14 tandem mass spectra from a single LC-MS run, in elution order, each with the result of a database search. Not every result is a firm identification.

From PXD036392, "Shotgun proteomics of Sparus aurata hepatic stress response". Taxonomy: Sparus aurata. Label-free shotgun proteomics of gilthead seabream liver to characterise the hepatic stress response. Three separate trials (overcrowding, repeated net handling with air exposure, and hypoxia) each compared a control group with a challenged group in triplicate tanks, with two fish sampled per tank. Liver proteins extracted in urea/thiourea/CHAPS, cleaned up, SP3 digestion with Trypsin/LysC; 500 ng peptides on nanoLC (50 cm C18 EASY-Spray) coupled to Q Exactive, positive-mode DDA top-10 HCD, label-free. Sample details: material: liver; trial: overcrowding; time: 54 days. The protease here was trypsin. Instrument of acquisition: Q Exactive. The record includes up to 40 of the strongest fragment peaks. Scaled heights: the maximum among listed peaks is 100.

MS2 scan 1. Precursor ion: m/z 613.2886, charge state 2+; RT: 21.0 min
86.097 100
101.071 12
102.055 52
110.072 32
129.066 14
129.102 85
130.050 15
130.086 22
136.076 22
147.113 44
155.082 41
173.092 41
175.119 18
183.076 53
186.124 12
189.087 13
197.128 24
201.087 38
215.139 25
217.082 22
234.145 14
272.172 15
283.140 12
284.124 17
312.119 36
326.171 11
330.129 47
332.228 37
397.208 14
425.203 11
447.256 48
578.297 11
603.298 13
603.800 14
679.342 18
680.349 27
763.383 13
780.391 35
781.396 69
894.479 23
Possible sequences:
- TDSSSHTLYSK (prob. 0.60)
- another sequence or form (prob. 0.40)
Fragment assignments:
86.097 → L/I immonium
110.072 → H immonium
129.102 → y1-H2O
130.086 → y1-NH3
136.076 → Y immonium
147.113 → y1
189.087 → a2
217.082 → b2
234.145 → y2
397.208 → y3

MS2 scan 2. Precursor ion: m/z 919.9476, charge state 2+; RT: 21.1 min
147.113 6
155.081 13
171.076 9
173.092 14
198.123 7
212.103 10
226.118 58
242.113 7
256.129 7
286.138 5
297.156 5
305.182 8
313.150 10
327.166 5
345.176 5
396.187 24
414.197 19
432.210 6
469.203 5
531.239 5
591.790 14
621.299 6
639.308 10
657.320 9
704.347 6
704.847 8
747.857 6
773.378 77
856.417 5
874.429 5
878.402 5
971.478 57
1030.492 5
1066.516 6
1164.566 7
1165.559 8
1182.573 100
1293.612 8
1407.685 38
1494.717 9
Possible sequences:
- ATATSPQPNPTPQQN[+0.9840]GTK (prob. 0.98)
Matched intensity: 88%
Fragment assignments:
147.113 → y1
155.081 → b2-H2O
173.092 → b2
212.103 → internal-PN
226.118 → b3-H2O
286.138 → internal-TSP
305.182 → y3
313.150 → internal-SPQ
327.166 → b4-H2O
345.176 → b4
414.197 → b5-H2O
432.210 → b5
469.203 → internal-PQQN[+0.9840]
531.239 → y5-NH3
591.790 → y11++
639.308 → b7-H2O
657.320 → b7
704.347 → y13++
704.847 → y13++ isotope
747.857 → y14++
773.378 → y7
856.417 → y8-H2O
874.429 → y8
971.478 → y9
1066.516 → b11
1164.566 → y11-H2O
1165.559 → y11-H2O isotope
1182.573 → y11
1293.612 → y12-NH3
1407.685 → y13
1494.717 → y14

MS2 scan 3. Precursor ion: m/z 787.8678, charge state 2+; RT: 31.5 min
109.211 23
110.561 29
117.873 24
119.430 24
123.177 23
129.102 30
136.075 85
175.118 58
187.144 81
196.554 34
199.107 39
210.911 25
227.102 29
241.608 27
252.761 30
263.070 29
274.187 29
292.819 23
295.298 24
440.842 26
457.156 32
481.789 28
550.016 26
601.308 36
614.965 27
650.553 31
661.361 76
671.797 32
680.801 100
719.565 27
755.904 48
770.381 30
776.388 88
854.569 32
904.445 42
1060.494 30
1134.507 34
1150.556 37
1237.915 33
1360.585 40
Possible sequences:
- TLPEDDQN[+0.9840]GTQTVR (prob. 0.99)
Matched intensity: 40%; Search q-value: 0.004
Fragment assignments:
175.118 → y1
187.144 → a2
274.187 → y2
457.156 → internal-PEDD
661.361 → y6
671.797 → y12-H2O++
680.801 → y12++
776.388 → y7
904.445 → y8
1134.507 → y10
1360.585 → y12

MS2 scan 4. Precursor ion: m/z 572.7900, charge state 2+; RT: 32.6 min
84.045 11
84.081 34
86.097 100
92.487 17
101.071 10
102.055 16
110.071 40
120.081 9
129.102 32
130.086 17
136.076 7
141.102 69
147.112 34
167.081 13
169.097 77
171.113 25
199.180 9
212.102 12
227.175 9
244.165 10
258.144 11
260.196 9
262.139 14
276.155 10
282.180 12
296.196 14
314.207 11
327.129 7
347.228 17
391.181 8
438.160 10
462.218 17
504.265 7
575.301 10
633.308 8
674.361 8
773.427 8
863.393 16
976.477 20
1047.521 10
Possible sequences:
- PALTEEEVEK (prob. 0.99)
Matched intensity: 62%; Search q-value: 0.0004
Fragment assignments:
84.045 → E-H2O immonium
84.081 → K-NH3 immonium
86.097 → L/I immonium
102.055 → E immonium
129.102 → y1-H2O
130.086 → y1-NH3
141.102 → a2
147.112 → y1
169.097 → b2
258.144 → y2-H2O
276.155 → y2
282.180 → b3
504.265 → y4
633.308 → y5
863.393 → y7
976.477 → y8
1047.521 → y9

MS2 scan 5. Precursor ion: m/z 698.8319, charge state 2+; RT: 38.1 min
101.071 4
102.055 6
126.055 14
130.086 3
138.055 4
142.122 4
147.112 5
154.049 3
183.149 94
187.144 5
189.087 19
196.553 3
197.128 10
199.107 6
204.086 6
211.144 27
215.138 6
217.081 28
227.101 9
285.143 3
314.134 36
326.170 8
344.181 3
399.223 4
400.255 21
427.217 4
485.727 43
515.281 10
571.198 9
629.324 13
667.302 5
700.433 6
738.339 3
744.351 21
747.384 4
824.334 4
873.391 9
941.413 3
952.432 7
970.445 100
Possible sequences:
- SEPIPEN[+0.9840]NDGPVK (prob. 0.95)
Matched intensity: 84%; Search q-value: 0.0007
Fragment assignments:
102.055 → E immonium
130.086 → y1-NH3
147.112 → y1
183.149 → internal-PI-CO
189.087 → a2
197.128 → internal-PV
199.107 → internal-EP-CO
211.144 → internal-PI
217.081 → b2
227.101 → internal-EP
314.134 → b3
399.223 → a4
400.255 → y4
427.217 → b4
485.727 → y9++
515.281 → y5
571.198 → internal-PEN[+0.9840]ND
629.324 → y6
744.351 → y7
873.391 → y8
952.432 → y9-H2O
970.445 → y9

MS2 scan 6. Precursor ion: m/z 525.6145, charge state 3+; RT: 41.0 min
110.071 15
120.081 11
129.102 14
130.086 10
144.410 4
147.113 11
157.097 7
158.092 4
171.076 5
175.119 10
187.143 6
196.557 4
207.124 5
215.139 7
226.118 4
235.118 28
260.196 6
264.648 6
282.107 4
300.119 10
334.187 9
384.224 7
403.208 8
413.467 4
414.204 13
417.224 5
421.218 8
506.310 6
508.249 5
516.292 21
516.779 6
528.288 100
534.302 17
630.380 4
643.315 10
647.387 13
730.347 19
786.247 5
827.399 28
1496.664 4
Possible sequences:
- PHVSIITPSDPQQR (prob. 0.99)
Matched intensity: 76%; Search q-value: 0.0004
Fragment assignments:
110.071 → H immonium
158.092 → y1-NH3
175.119 → y1
187.143 → internal-IT-CO
207.124 → a2
215.139 → internal-IT
226.118 → internal-PQ
235.118 → b2
264.648 → y4++
282.107 → internal-PSD-H2O
300.119 → internal-PSD
334.187 → b3
403.208 → b4-H2O
414.204 → y7++
421.218 → b4
506.310 → a5
516.292 → b5-H2O
528.288 → y4
534.302 → b5
643.315 → y5
647.387 → b6
730.347 → y6
827.399 → y7

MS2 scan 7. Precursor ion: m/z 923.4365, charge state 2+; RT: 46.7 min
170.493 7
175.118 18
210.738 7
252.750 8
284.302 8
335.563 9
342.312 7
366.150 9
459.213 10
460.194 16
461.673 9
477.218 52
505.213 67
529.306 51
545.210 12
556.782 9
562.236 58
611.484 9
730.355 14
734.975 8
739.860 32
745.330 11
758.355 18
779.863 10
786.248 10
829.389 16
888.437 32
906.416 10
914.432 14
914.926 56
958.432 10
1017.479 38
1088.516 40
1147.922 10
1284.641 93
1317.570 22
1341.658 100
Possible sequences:
- VN[-17.0265]GNHGPVAETEEPVTGR (prob. 0.20)
- VNGN[-17.0265]HGPVAETEEPVTGR (prob. 0.20)
- another sequence or form (prob. 0.60)
These differ only in where the modification sits.
Fragment assignments under the best match:
175.118 → y1
366.150 → internal-GNHG
477.218 → a5
505.213 → b5
529.306 → y5
545.210 → b6-NH3
562.236 → b6
730.355 → a8
739.860 → y14++
758.355 → b8
829.389 → b9
888.437 → y8
914.432 → p-H2O++
914.926 → p-NH3++
958.432 → b10
1017.479 → y9
1088.516 → y10
1284.641 → y12
1317.570 → b13
1341.658 → y13

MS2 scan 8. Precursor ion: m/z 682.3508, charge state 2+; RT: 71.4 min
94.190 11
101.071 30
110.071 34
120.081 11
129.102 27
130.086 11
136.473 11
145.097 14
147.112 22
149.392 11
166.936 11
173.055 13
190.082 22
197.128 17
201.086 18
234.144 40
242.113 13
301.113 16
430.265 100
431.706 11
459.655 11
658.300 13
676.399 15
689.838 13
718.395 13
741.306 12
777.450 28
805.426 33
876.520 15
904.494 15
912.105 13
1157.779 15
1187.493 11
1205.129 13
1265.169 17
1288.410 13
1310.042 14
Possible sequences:
- DGQADVTFVPVSK with an M+1 precursor (prob. 0.99)
Matched intensity: 46%; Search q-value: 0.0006
Fragment assignments:
101.071 → Q immonium
120.081 → F immonium
129.102 → y1-H2O
130.086 → y1-NH3
147.112 → y1
173.055 → b2
234.144 → y2
301.113 → b3
430.265 → y4
676.399 → y6
777.450 → y7
876.520 → y8

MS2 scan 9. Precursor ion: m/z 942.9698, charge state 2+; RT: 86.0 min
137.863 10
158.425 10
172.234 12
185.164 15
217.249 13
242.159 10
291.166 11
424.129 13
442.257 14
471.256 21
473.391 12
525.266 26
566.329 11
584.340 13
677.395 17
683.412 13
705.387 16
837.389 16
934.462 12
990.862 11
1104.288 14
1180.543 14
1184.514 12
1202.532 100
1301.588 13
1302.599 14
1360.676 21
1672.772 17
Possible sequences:
- VLSGGGLVPIGGSEDTGGYK, carrying a sodium ion in place of a proton (+21.982 Da) at an undetermined site (prob. 0.40)
- another sequence or form (prob. 0.60)
Fragment assignments:
185.164 → a2
471.256 → b6
525.266 → y5
566.329 → b7-H2O
584.340 → b7
683.412 → b8
934.462 → p-NH3++
1184.514 → y12-H2O
1202.532 → y12
1301.588 → y13
1302.599 → y13 isotope
1360.676 → b15
1672.772 → y18

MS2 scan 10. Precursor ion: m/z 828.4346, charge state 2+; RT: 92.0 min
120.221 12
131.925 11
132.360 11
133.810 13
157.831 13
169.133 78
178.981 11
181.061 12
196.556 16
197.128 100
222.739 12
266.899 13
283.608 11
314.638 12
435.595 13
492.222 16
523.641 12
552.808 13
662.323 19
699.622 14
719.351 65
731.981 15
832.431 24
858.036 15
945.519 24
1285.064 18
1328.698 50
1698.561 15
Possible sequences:
- PVMPNTALIGGINC[+57.0215]AK (prob. 0.90)
Matched intensity: 59%; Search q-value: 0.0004
Fragment assignments:
169.133 → a2
197.128 → b2
492.222 → y4
662.323 → y6
719.351 → y7
832.431 → y8
945.519 → y9
1328.698 → y13

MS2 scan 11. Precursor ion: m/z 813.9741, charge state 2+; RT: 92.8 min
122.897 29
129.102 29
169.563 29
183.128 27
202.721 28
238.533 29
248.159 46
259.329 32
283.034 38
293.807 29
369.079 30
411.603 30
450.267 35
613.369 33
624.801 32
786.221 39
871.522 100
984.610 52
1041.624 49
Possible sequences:
- IGTSGGIGLGPGTVVITK (prob. 0.60)
- another sequence or form (prob. 0.40)
Fragment assignments:
129.102 → y1-H2O
248.159 → y2
871.522 → y9
984.610 → y10
1041.624 → y11

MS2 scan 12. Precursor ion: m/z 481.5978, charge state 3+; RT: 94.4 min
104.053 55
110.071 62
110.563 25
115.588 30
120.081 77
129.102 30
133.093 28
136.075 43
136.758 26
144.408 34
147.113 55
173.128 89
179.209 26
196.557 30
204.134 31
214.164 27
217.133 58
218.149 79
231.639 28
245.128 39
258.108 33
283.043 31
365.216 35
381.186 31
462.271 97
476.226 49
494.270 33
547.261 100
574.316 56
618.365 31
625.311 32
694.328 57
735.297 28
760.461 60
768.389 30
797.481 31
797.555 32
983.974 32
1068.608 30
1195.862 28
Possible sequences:
- EAGVHAFLGVPFAK (prob. 0.90)
Matched intensity: 48%; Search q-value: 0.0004
Fragment assignments:
110.071 → H immonium
120.081 → F immonium
129.102 → y1-H2O
147.113 → y1
217.133 → internal-PF-CO
218.149 → y2
231.639 → y4++
245.128 → internal-PF
258.108 → b3
365.216 → y3
462.271 → y4
476.226 → b5-H2O
547.261 → b6-H2O
618.365 → y6
694.328 → b7-H2O

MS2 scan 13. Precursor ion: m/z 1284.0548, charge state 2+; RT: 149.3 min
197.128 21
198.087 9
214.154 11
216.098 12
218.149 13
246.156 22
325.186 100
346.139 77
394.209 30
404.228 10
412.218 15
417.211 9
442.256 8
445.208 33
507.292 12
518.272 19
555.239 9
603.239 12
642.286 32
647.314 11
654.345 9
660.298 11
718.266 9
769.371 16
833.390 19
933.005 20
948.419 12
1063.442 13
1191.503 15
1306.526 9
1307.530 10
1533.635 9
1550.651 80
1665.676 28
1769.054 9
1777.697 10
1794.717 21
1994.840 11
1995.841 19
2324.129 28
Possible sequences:
- [+27.9949]-GYPVQSIEDPFDQDDWENWAK (prob. 0.85)
- another sequence or form (prob. 0.15)
Matched intensity: 80%; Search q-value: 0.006
Fragment assignments:
197.128 → internal-PV
198.087 → internal-QS-H2O
216.098 → internal-QS
218.149 → y2
325.186 → internal-PVQ
346.139 → b3
404.228 → y3
412.218 → internal-PVQS
417.211 → a4
445.208 → b4
518.272 → y4
603.239 → internal-PFDQD
642.286 → b6-H2O
647.314 → y5
654.345 → internal-PVQSIE
660.298 → b6
718.266 → internal-PFDQDD
833.390 → y6
948.419 → y7
1063.442 → y8
1191.503 → y9
1306.526 → y10
1307.530 → y10 isotope
1533.635 → y12-NH3
1550.651 → y12
1665.676 → y13
1777.697 → y14-NH3
1794.717 → y14
1994.840 → y16
1995.841 → y16 isotope

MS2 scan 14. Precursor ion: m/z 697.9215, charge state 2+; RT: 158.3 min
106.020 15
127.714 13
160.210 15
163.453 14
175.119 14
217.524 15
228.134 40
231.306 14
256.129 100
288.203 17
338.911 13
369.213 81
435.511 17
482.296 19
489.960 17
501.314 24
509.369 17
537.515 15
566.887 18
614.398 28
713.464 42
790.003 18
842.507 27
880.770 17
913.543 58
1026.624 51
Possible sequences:
- [+27.9949]-NLLLAEVLNVIR (prob. 0.85)
- another sequence or form (prob. 0.15)
Matched intensity: 70%; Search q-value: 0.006
Fragment assignments:
175.119 → y1
228.134 → a2
256.129 → b2
288.203 → y2
369.213 → b3
482.296 → b4
501.314 → y4
614.398 → y5
713.464 → y6
842.507 → y7
913.543 → y8
1026.624 → y9